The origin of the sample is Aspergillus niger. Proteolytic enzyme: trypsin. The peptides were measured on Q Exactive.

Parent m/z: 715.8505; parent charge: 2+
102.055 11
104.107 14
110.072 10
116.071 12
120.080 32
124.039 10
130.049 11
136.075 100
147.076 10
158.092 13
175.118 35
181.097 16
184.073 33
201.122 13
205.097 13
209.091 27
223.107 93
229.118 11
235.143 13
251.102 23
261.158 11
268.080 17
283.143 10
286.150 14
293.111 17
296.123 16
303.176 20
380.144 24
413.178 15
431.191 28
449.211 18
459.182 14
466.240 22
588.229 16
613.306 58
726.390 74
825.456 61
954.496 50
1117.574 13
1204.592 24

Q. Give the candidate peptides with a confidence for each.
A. EPSYEVIFYGAR
Chance of being right: 0.99

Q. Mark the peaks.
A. 102.055 (a1), 120.080 (immonium F), 136.075 (immonium Y), 158.092 (y1-NH3), 175.118 (y1), 201.122 (EV-CO internal), 209.091 (b2-H2O), 223.107 (SY-CO internal), 229.118 (EV internal), 251.102 (SY internal), 261.158 (IF internal), 286.150 (y3-NH3), 293.111 (YE internal), 296.123 (b3-H2O), 303.176 (y3), 380.144 (SYE internal), 449.211 (y4-NH3), 459.182 (b4-H2O), 466.240 (y4), 588.229 (b5-H2O), 613.306 (y5), 726.390 (y6), 825.456 (y7), 954.496 (y8), 1117.574 (y9), 1204.592 (y10)

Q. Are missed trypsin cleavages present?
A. Zero.

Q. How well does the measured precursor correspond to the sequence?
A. Theoretical m/z 715.8512; mass error -0.9 ppm.

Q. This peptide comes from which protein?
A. tripeptidyl-peptidase II (CAN33_0045590, A0A505I438), residues 641 to 652 (other genes whose proteins hold it: 3).